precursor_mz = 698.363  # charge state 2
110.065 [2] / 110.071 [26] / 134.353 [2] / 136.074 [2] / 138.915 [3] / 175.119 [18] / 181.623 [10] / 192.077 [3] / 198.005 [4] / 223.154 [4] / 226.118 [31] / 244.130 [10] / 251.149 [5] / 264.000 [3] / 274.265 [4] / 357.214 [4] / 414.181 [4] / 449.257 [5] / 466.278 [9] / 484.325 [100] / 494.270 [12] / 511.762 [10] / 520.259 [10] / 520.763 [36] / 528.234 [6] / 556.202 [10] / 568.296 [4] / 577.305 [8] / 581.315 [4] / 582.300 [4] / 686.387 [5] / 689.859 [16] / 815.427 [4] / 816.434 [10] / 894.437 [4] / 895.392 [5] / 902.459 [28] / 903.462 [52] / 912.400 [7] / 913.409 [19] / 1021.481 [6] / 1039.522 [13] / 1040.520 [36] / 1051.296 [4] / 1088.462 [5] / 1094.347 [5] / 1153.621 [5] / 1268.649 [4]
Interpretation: GSVLHSESDPLVR (0.99)
Mods: none
Chemical formula: C59H98N18O21
Theoretical neutral mass: 1394.7154 Da
Matched intensity: 53%
Cleavages seen: 7 of 12
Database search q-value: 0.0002
Precursor neutral mass: 1394.711 Da
Termini: one end was not made by the enzyme
Annotation:
- 175.12: y1
- 484.33: y4
- 686.39: y6
- 815.43: y7
- 902.46: y8
- 1039.52: y9
- 520.26: y9(2+)
- 244.13: b3
- 357.21: b4
- 494.27: b5
- 581.32: b6
- 912.40: b9
- 568.30: y10-NH3(2+)
- 226.12: b3-H2O
- 466.28: a5
- 689.86: p-NH3(2+)
- 223.15: internal-LH-CO
- 251.15: internal-LH
- 110.07: immonium H

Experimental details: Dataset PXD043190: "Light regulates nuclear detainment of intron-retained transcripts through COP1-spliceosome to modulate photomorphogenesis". The sample originates from Arabidopsis thaliana. Conditions of this sample: genotype: DCS2 overexpression (YFP tag); treatment: immunoprecipitation bait DCS2 (YFP tag). Digestion of the proteins employed trypsin. Spectra were acquired by HCD fragmentation; the instrument was Orbitrap Fusion.